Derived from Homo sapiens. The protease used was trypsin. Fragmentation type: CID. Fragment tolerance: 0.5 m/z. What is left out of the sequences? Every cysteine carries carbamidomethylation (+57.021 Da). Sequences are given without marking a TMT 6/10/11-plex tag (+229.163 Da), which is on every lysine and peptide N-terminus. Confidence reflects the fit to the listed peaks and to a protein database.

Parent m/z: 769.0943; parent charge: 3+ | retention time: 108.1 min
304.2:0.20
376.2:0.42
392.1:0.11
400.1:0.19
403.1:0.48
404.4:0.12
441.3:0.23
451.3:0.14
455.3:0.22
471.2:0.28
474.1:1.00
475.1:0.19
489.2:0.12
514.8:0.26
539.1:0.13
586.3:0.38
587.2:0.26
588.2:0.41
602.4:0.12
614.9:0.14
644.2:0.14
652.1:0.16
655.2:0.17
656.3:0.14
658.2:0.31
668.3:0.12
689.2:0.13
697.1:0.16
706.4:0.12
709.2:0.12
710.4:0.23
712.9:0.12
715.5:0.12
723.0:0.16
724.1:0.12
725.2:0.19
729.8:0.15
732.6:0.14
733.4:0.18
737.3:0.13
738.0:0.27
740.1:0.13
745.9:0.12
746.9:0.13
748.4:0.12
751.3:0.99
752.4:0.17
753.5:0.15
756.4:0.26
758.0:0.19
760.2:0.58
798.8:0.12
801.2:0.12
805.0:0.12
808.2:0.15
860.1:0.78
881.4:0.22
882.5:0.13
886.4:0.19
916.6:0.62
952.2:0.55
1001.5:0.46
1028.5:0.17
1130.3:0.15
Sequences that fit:
#1 AVAPSIIFFDELDALAVER	0.99
PTMs: only the fixed ones
Formula: C104[13C]4H170N23[15N]O31
Calculated mass: 2304.2568 Da
Mass error: +1.8 ppm
Share of listed intensity explained: 46%
Cleavages seen: 12 of 18
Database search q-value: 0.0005
Source protein: ATPase family gene 2 protein homolog A (AFG2A, Q8NB90)
Neutral mass: 2304.261 Da
Ions assigned: y2+ at 304.2, y3+ at 403.1, y4+ at 474.1, y5+ at 587.2, y6+ at 658.2, y8+ at 886.4, y12++ at 712.9, b2+ at 400.1, b3+ at 471.2, b5+ at 655.2, b7+ at 881.4, b8+ at 1028.5, b9++ at 588.2, b11++ at 710.4, b14++ at 860.1, b15++ at 916.6, b16++ at 952.2, b17++ at 1001.5, b12-H2O++ at 758.0, y4+ 13C at 475.1, b7+ 13C at 882.5